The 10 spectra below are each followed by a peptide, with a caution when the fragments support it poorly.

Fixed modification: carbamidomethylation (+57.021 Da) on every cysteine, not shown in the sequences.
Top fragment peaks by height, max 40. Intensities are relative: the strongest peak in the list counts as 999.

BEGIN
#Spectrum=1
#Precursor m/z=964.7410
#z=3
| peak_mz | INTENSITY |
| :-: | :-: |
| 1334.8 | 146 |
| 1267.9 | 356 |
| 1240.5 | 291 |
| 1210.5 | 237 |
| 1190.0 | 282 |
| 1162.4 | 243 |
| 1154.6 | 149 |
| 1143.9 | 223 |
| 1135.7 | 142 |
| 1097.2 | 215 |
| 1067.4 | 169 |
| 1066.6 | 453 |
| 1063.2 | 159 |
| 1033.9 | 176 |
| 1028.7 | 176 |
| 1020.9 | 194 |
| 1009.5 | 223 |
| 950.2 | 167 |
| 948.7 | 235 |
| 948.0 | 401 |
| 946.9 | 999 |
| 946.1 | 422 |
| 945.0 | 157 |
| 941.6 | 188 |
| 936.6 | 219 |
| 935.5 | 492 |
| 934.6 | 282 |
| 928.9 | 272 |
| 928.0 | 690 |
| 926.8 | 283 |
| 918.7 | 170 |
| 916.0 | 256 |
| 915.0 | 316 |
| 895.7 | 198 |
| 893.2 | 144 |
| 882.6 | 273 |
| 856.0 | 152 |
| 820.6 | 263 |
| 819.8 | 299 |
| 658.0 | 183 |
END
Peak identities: 934.6 y(8) | 1097.2 y(20)++ | 1190.0 y(22)++ +GQ | 915.0 b(18)++
ID: IDLATGQEGGDDGDEQNIENSEDGQER selected as M+1
Est. probability: 60%

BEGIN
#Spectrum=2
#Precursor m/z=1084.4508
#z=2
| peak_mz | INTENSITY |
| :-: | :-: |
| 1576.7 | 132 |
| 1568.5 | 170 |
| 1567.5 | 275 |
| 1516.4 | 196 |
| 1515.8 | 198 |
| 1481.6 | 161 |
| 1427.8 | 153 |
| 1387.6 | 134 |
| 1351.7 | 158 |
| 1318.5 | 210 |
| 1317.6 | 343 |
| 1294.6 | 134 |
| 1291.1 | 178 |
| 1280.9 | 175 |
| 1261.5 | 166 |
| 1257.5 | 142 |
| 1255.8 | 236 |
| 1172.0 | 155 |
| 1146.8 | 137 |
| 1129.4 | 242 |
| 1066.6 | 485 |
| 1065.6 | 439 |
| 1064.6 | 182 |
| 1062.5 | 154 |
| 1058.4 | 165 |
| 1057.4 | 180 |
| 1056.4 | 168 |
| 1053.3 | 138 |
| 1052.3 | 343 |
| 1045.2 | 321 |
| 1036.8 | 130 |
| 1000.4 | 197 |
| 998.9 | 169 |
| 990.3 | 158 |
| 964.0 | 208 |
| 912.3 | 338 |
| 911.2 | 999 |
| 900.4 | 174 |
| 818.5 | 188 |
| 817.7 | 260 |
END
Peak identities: 1129.4 y(9) | 1317.6 y(11) +GM | 1567.5 y(13) +SY | 998.9 y(18)++ | 1318.5 y(11) isotope | 1568.5 y(13) isotope
ID: GIGDGTVSYGMDDSDDIFM(+15.99)R selected as M+1
Est. probability: 45%
Not ruled out: GIGDGTVSYGM(+15.99)DDSDDIFMR selected as M+1 (10%)

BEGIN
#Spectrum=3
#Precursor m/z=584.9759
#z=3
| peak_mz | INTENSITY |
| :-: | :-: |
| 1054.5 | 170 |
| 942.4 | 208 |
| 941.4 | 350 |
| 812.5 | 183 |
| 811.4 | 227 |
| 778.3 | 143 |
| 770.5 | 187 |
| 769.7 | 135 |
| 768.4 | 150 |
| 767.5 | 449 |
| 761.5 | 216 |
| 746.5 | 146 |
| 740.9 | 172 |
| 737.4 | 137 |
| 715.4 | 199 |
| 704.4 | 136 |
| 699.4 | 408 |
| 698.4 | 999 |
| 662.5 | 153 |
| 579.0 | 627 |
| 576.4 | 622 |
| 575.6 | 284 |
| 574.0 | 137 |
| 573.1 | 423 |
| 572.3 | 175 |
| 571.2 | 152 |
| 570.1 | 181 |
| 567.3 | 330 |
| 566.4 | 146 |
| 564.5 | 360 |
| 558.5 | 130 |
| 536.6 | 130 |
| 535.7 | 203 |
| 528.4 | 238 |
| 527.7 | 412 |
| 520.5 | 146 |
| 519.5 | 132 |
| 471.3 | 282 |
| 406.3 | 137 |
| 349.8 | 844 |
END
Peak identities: 698.4 y(6) | 349.8 y(6)++ | 811.4 y(7) +L | 406.3 y(7)++ | 767.5 y(13)++ | 778.3 b(7) | 941.4 b(8) +Y | 471.3 b(8)++ | 1054.5 b(9) +L | 527.7 b(9)++ | 576.4 b(10)++ +P | 704.4 b(12)++ +QQ | 567.3 b(10)-H2O++ | 579.0 p-H2O+++ | 699.4 y(6) isotope | 942.4 b(8) isotope
ID: AFFANNLYLPQQTPK selected as M+1
Est. probability: 85%

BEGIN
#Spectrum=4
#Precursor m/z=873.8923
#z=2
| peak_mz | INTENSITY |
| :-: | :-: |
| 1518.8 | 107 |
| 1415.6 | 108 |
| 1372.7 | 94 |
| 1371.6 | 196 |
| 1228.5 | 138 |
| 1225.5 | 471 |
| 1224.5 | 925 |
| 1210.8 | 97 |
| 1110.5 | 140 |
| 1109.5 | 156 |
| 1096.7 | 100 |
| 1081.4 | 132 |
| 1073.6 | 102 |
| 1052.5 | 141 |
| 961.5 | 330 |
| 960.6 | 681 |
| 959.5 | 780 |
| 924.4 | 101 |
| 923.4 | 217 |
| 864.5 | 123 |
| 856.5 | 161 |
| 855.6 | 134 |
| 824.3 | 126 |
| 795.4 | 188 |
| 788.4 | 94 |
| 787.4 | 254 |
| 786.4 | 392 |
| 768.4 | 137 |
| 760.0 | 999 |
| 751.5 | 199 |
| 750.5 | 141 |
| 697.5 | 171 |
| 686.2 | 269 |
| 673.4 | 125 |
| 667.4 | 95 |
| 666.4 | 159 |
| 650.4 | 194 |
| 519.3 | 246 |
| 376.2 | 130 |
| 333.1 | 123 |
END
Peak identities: 333.1 y(3) +ASR | 519.3 y(4) +W | 666.4 y(5) +F | 795.4 y(6) +E | 923.4 y(7) +Q | 1052.5 y(8) +E | 1109.5 y(9) +G | 1224.5 y(10) +N(+0.98) | 1371.6 y(11) +F | 686.2 y(11)++ | 1518.8 y(12) +F | 760.0 y(12)++ | 376.2 b(3) +VEF | 824.3 b(7) | 1081.4 b(9) +QE | 1228.5 b(10) +F | 924.4 y(7) isotope | 1225.5 y(10) isotope | 1372.7 y(11) isotope
ID: VEFFN(+0.98)GEQEFWASR
Est. probability: 95%

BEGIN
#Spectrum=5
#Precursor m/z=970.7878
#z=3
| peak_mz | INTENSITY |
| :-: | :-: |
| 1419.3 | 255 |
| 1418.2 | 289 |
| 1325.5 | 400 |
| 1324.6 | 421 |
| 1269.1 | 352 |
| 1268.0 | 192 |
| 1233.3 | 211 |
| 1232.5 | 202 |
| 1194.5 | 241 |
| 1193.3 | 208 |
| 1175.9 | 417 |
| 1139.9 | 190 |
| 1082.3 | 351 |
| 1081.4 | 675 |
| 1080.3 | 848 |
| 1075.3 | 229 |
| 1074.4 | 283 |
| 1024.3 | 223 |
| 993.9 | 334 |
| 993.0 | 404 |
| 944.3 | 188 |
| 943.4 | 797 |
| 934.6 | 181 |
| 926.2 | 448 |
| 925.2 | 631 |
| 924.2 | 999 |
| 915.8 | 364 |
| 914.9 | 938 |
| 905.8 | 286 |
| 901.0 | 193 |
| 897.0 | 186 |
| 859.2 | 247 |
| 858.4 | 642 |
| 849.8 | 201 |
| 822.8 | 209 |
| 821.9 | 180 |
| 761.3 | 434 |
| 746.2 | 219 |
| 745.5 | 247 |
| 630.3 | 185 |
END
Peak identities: 630.3 y(6) | 761.3 y(7) +M | 924.2 y(8) +Y | 1080.3 y(10) +GV | 1193.3 y(11) +L | 745.5 y(14)++ +PEA | 822.8 b(16)++ | 858.4 b(17)++ +A | 914.9 b(18)++ +L | 943.4 b(19)++ +G | 993.0 b(20)++ +V | 1139.9 b(22)++ +YM | 1175.9 b(23)++ +A | 1268.0 b(25)++ +NA | 1324.6 b(26)++ +L | 905.8 b(18)-H2O++ | 849.8 b(17)-NH3++ or b(17)-H2O++ | 1074.4 b(21)++ or a(11) | 1232.5 y(24)++ or b(24)++ | 925.2 y(8) isotope | 1081.4 y(10) isotope
ID: LSPFGSHSDSSDSNPEALGVYMANALNK selected as M+2
Est. probability: 90%

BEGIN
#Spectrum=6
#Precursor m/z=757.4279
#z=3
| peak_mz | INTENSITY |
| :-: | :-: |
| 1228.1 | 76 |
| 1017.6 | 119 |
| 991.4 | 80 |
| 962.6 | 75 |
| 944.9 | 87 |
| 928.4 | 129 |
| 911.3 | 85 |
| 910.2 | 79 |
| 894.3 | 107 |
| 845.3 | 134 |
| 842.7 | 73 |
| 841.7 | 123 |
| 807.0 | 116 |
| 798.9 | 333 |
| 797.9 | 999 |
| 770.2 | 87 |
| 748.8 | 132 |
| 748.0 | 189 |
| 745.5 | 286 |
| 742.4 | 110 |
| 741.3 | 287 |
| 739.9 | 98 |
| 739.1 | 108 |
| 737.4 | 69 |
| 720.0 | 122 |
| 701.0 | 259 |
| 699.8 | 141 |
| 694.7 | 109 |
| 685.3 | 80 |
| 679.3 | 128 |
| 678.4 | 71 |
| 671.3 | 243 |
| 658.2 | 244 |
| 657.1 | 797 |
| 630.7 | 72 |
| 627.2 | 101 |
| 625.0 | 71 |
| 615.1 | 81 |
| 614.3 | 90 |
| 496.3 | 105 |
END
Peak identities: 657.1 y(6) | 770.2 y(7) +L | 928.4 y(9) +GT | 845.3 b(7) | 671.3 b(12)++ | 699.8 b(13)++ +G | 807.0 b(15)++ +TL | 991.4 b(19)++ | 911.3 y(9)-NH3 | 741.3 b(14)-H2O++ | 797.9 b(15)-H2O++ | 658.2 y(6) isotope
ID: VTQLQFQNVGLIGTLPASLNR selected as M+1
Est. probability: 60%

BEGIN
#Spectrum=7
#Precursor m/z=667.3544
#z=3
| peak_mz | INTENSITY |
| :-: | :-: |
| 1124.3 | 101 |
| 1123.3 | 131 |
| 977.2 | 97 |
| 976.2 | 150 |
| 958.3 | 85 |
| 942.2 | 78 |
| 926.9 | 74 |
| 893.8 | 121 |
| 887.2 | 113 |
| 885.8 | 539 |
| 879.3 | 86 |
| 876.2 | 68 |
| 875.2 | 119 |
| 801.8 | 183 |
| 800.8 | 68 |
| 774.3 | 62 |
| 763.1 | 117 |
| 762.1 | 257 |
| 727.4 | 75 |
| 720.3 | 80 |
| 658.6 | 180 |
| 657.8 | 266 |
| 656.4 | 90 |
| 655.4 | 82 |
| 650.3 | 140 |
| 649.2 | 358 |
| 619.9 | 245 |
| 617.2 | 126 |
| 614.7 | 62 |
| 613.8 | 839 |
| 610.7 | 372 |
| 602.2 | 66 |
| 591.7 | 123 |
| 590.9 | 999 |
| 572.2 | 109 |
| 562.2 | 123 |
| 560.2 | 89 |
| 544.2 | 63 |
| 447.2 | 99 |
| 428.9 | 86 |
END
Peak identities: 560.2 y(5) | 727.4 y(14)++ | 800.8 y(15)++ +F | 893.8 y(17)++ +DA | 613.8 b(12)++ | 720.3 b(14)++ +NV | 926.9 b(18)++
ID: VIDAFGPELVGQNVEGQVK selected as M+1
Est. probability: 80%

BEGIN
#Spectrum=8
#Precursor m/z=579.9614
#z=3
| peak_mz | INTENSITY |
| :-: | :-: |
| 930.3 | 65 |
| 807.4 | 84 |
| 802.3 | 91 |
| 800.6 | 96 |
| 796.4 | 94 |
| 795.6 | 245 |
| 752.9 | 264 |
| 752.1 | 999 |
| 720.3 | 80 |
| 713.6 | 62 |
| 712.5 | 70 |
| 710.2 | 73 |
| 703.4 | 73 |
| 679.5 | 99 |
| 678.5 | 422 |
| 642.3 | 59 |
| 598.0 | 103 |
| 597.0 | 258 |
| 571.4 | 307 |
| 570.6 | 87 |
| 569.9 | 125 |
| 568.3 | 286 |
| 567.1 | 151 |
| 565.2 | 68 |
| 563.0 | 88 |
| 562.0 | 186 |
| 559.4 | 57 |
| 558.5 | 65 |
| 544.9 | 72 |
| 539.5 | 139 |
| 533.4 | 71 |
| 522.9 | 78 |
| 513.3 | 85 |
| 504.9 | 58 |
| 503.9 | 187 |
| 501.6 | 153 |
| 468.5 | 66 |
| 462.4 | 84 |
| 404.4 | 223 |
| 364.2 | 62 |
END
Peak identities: 710.2 y(6) | 807.4 y(7) +P | 404.4 y(7)++ | 468.5 y(8)++ +K | 503.9 y(9)++ +A | 539.5 y(10)++ +A | 678.5 y(12)++ +YD | 752.1 y(13)++ +F | 795.6 y(14)++ +S | 802.3 b(7) | 930.3 b(8) +K | 570.6 b(10)++ +PI | 364.2 b(3)-H2O | 642.3 b(5)-H2O | 597.0 y(11)++ or y(5)
ID: FSFYDAAKPIYTSAR selected as M+1
Est. probability: 99%

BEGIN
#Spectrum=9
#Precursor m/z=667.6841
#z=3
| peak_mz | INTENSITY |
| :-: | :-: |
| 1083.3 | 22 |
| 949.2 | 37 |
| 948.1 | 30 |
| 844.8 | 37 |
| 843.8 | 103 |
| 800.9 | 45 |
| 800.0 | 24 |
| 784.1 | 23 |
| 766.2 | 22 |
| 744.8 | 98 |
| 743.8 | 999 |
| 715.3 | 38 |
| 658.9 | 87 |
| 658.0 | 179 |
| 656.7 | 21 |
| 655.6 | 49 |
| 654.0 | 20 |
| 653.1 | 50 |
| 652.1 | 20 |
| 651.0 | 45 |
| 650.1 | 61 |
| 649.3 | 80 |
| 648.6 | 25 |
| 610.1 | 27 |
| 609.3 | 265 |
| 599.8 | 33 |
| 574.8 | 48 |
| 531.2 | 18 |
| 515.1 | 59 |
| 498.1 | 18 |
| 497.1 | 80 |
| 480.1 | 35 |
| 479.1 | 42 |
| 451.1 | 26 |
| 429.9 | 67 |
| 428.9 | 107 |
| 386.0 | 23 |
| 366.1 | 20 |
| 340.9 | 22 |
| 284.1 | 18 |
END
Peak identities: 284.1 y(2) +HK | 609.3 y(12)++ | 743.8 y(15)++ +GVI | 843.8 y(17)++ +SI | 515.1 b(5)
ID: EGQSIGVIPPGVDAN(+0.98)GKPHK
Est. probability: 70%

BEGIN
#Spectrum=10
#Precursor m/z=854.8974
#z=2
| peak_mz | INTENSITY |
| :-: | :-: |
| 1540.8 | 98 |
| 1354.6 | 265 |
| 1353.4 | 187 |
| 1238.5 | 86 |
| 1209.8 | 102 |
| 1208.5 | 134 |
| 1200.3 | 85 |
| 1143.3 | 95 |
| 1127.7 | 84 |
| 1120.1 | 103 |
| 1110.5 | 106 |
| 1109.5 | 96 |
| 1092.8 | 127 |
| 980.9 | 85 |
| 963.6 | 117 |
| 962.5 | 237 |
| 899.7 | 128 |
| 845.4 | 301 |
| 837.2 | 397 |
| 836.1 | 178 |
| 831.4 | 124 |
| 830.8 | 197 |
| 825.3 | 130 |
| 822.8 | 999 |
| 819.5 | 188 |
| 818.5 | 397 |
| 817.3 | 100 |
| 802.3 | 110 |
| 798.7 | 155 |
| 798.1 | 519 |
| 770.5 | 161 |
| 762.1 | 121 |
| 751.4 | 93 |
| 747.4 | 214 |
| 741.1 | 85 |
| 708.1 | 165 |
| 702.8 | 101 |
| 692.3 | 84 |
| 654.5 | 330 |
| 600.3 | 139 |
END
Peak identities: 747.4 y(8) | 818.5 y(9) +A | 962.5 y(11) +GS | 1109.5 y(12) +M(+15.99) | 1238.5 y(13) +E | 1353.4 y(14) +D | 770.5 y(16)++ +SV | 845.4 p-H2O++ | 819.5 y(9) isotope | 963.6 y(11) isotope
ID: APSVDEM(+15.99)GSAGGATSNLK selected as M+1
Est. probability: 90%

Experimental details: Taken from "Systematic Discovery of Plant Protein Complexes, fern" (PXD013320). The sample is from Ceratopteris richardii. Proteolysis: trypsin. Mass spectrometer: Orbitrap Fusion. Expect fragment mass errors of up to 0.5 m/z.